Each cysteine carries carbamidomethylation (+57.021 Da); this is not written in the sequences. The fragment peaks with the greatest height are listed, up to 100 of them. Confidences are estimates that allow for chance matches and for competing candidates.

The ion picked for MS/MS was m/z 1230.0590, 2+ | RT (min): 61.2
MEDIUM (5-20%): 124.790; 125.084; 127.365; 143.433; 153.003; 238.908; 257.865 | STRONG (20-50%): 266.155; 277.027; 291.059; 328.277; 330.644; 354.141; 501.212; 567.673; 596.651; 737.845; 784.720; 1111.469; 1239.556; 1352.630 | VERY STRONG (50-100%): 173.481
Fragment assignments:
y(9)	1111.469
y(10) +K	1239.556
y(11) +I	1352.630
b(3) +[Gln->pyro-Glu]-QNQ	354.141
b(4) +F	501.212
Suggested sequence: [Gln->pyro-Glu]-QNQFYDTQVIKQENESGYER
P(correct): 90%
Monoisotopic mass: 2458.1037 Da; Precursor error: -0.1 ppm; Matched intensity: 28%; Protein match: Heterogeneous nuclear ribonucleoprotein U-like protein 1 (HNRNPUL1, Q9BUJ2); Position in protein: 107-126; Species: Homo sapiens; Observed mass: 2458.103 Da

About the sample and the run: Sample organism: Homo sapiens. Experimental condition: strain: HEK293 (PKR suppressed); material: cells; time: 48 h after transfection; extract: GFP-Trap pull-down, tryptic digest. The proteins had been digested by trypsin. The instrument was Orbitrap Fusion.